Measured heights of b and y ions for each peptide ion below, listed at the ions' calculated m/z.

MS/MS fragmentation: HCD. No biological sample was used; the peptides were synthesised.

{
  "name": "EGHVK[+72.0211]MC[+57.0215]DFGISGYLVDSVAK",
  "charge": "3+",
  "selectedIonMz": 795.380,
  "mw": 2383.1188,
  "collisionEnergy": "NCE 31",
  "mz_array": [147.113, 212.103, 218.150, 312.161, 317.218, 324.130, 404.250, 476.261, 519.277, 618.346, 623.315, 673.797, 731.430, 745.824, 754.355, 951.515, 1038.547, 1151.631, 1208.652, 1233.503],
  "intensity_array": [46, 29, 21, 21, 3, 8, 20, 2, 17, 27, 24, 3, 44, 9, 19, 64, 100, 2, 18, 9],
  "ion": ["y1", "b4^2", "y2", "b5^2", "y3", "b3", "y4", "y9^2", "y5", "y6", "b5", "b11^2", "y7", "b13^2", "b6", "y9", "y10", "y11", "y12", "b10"]
}

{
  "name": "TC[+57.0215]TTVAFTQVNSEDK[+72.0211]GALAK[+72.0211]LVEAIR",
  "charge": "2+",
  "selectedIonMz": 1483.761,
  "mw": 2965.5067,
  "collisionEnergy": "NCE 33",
  "mz_array": [175.119, 288.203, 359.240, 488.283, 971.588, 1155.710, 1212.731, 1412.847, 1743.949, 1857.992],
  "intensity_array": [100, 29, 34, 47, 42, 34, 50, 33, 35, 44],
  "ion": ["y1", "y2", "y3", "y4", "y8", "y10", "y11", "y12", "y15", "y16"]
}

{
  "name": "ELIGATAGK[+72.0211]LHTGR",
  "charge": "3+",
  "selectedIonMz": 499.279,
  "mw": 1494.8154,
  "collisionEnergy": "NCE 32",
  "mz_array": [175.119, 232.140, 235.627, 243.134, 292.169, 333.188, 392.227, 420.738, 456.257, 457.253, 470.247, 506.780, 542.299, 570.810, 583.331, 627.352, 656.361, 661.359, 783.447, 840.469, 911.506, 913.499, 1012.553, 1083.591, 1140.612],
  "intensity_array": [29, 14, 3, 68, 3, 30, 6, 48, 57, 8, 58, 50, 22, 100, 36, 22, 1, 1, 11, 46, 28, 4, 10, 2, 1],
  "ion": ["y1", "y2", "y4^2", "b2", "y5^2", "y3", "y6^2", "y7^2", "y8^2", "b9^2", "y4", "y9^2", "y10^2", "y11^2", "y5", "y12^2", "b7", "b13^2", "y6", "y7", "y8", "b9", "y9", "y10", "y11"]
}

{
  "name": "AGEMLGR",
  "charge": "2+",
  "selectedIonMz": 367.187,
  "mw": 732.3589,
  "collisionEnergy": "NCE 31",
  "mz_array": [129.066, 175.119, 232.140, 238.636, 258.108, 345.224, 389.149, 476.265, 502.233, 559.254, 605.308, 662.329],
  "intensity_array": [56, 34, 57, 4, 42, 73, 2, 100, 2, 1, 45, 76],
  "ion": ["b2", "y1", "y2", "y4^2", "b3", "y3", "b4", "y4", "b5", "b6", "y5", "y6"]
}

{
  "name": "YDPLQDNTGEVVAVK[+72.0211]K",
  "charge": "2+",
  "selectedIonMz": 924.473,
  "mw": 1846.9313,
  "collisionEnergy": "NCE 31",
  "mz_array": [147.113, 279.098, 347.229, 376.150, 446.297, 489.234, 517.334, 616.403, 617.293, 680.359, 715.471, 732.320, 736.901, 785.428, 844.514, 901.535, 947.411, 1002.583, 1116.626, 1231.653, 1359.711, 1402.649, 1472.796, 1569.848],
  "intensity_array": [47, 12, 93, 36, 51, 12, 58, 34, 24, 1, 29, 1, 3, 100, 16, 31, 3, 31, 14, 53, 38, 1, 2, 6],
  "ion": ["y1", "b2", "y2", "b3", "y3", "b4", "y4", "y5", "b5", "y12^2", "y6", "b6", "y13^2", "y14^2", "y7", "y8", "b8", "y9", "y10", "y11", "y12", "b13", "y13", "y14"]
}

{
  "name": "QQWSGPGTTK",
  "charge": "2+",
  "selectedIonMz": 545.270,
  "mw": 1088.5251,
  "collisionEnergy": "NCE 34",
  "mz_array": [147.113, 248.160, 252.145, 257.124, 349.208, 406.230, 443.204, 481.241, 503.282, 560.304, 647.336, 833.415, 943.427, 961.474],
  "intensity_array": [34, 26, 3, 19, 8, 8, 3, 2, 46, 82, 100, 91, 4, 4],
  "ion": ["y1", "y2", "y5^2", "b2", "y3", "y4", "b3", "y9^2", "y5", "y6", "y7", "y8", "b9", "y9"]
}

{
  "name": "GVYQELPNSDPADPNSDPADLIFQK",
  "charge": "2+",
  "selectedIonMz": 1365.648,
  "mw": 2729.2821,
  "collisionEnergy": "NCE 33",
  "mz_array": [147.113, 275.171, 320.160, 422.240, 448.219, 535.324, 577.262, 648.408, 690.346, 763.435, 931.525, 1020.979, 1046.552, 1133.584, 1344.679, 1459.706, 1627.796],
  "intensity_array": [8, 14, 10, 45, 9, 15, 31, 27, 13, 9, 100, 5, 9, 9, 98, 8, 32],
  "ion": ["y1", "y2", "b3", "y3", "b4", "y4", "b5", "y5", "b6", "y6", "y8", "y19^2", "y9", "y10", "y12", "y13", "y15"]
}

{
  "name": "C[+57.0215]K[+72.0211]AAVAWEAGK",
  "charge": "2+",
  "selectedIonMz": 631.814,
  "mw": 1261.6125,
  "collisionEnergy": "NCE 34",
  "mz_array": [147.113, 204.134, 275.171, 404.214, 432.191, 590.293, 661.330, 673.334, 760.399, 831.436, 902.473, 1102.589],
  "intensity_array": [42, 31, 64, 37, 4, 38, 57, 5, 30, 47, 100, 7],
  "ion": ["y1", "y2", "y3", "y4", "b3", "y5", "y6", "b6", "y7", "y8", "y9", "y10"]
}

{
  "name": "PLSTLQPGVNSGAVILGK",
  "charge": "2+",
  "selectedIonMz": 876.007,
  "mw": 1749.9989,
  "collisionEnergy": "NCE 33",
  "mz_array": [147.113, 204.134, 211.144, 298.176, 317.218, 399.224, 430.302, 512.308, 529.371, 640.366, 657.429, 744.461, 858.504, 957.573, 1014.594, 1111.647, 1239.706, 1352.790, 1453.837, 1540.869],
  "intensity_array": [11, 12, 17, 21, 13, 18, 10, 16, 5, 26, 4, 5, 11, 3, 7, 100, 8, 6, 6, 6],
  "ion": ["y1", "y2", "b2", "b3", "y3", "b4", "y4", "b5", "y5", "b6", "y7", "y8", "y9", "y10", "y11", "y12", "y13", "y14", "y15", "y16"]
}

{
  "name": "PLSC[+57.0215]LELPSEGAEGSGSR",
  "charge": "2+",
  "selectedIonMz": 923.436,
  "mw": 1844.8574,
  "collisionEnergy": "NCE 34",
  "mz_array": [175.119, 211.144, 262.151, 298.176, 319.172, 406.204, 458.207, 463.226, 517.231, 571.291, 592.269, 663.306, 700.333, 720.327, 813.417, 849.370, 936.402, 1033.454, 1146.539, 1275.581, 1388.665, 1548.696, 1635.728, 1748.812],
  "intensity_array": [5, 11, 1, 10, 1, 1, 10, 8, 1, 5, 2, 1, 14, 10, 6, 3, 5, 100, 26, 19, 9, 5, 9, 1],
  "ion": ["y1", "b2", "y2", "b3", "y3", "y4", "b4", "y5", "y11^2", "b5", "y6", "y7", "b6", "y8", "b7", "y9", "y10", "y11", "y12", "y13", "y14", "y15", "y16", "y17"]
}